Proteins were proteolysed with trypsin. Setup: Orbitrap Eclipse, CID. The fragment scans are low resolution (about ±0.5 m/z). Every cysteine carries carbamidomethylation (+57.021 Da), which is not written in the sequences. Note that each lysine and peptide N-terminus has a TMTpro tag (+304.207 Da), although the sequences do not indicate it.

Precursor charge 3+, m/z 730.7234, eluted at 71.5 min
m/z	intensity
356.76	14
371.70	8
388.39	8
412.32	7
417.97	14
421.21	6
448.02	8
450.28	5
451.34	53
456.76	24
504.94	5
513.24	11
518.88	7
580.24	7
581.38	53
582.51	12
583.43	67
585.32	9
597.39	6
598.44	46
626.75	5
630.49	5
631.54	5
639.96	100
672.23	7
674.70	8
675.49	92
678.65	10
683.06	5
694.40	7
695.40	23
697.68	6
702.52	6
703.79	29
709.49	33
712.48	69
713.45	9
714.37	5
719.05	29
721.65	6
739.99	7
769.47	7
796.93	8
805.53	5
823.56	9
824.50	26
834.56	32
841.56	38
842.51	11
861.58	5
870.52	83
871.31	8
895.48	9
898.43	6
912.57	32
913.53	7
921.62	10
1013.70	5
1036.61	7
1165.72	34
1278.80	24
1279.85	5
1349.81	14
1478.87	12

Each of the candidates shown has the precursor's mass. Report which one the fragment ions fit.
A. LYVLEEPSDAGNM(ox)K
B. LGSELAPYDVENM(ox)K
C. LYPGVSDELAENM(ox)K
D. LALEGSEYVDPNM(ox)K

The answer is C.

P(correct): 99%
Fragment annotation: 356.76 is y3^2; 417.97 is b5^2; 421.21 is y4^2; 451.34 is y1; 456.76 is y5^2; 513.24 is y6^2; 518.88 is b7^2; 581.38 is b2; 582.51 is b2 M+1; 583.43 is b8^2; 598.44 is y2; 639.96 is b9^2; 675.49 is b10^2; 678.65 is b3 or y9^2; 694.40 is y3-H2O; 695.40 is y3-NH3; 712.48 is y3; 713.45 is y3 M+1; 739.99 is b11^2; 805.53 is y12^2; 823.56 is y4-H2O; 824.50 is y4-NH3; 834.56 is b5; 841.56 is y4; 842.51 is y4 M+1; 861.58 is b13-H2O^2; 870.52 is b13^2; 895.48 is y5-NH3; 912.57 is y5; 913.53 is y5 M+1; 921.62 is b6; 1036.61 is b7; 1165.72 is b8; 1278.80 is b9; 1279.85 is b9 M+1; 1349.81 is b10; 1478.87 is b11